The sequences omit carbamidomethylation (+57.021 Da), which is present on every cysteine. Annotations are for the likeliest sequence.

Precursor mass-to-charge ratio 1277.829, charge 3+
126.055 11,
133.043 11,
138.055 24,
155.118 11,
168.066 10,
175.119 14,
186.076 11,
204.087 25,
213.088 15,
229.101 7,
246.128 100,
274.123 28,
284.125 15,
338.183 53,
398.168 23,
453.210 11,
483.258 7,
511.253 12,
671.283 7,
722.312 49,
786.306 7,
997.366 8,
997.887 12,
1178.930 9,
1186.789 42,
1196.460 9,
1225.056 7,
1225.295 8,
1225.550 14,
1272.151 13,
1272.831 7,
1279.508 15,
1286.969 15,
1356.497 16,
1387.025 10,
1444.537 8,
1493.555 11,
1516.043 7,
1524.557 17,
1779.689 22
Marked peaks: y1 +R (175.12) | y2 +Y (338.18) | y3 +D (453.21) | y6 +GPD (722.31) | y8 +CD (997.37) | y10 +AQ (1196.46) | y11 +C (1356.50) | y12 +H (1493.56) | y17++ (997.89) | y20++ +CSD (1178.93) | y22++ +TD (1286.97) | y24++ +SI (1387.03) | y25++ +D (1444.54) | y26++ +C (1524.56) | y31++ (1779.69) | y31+++ (1186.79) | b2 +CL (274.12) | b6 (671.28) | y26-NH3++ (1516.04) | a1 (133.04) | a2 (246.13) | p-NH3+++ (1272.15) | int PD (213.09) | int PDA (284.13) | int PDAN (398.17) | int PDANI (511.25)
Assignment: CLPDANICDSITDCSDGSDELHCAQCDGPDDYR (99%)
Mods: only the fixed ones
Molecular formula: C149H227N45O64S5
Theoretical neutral mass: 3830.4495 Da
Share of listed intensity explained: 76%
Measured neutral mass: 3830.465 Da

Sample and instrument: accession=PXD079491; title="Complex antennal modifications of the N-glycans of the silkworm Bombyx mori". Species sampled: Bombyx mori. The sample: extract: HILIC glycopeptide enrichment, trypsin in-solution digest. Digestion protease: trypsin. How were the spectra acquired? On Q Exactive HF, using HCD.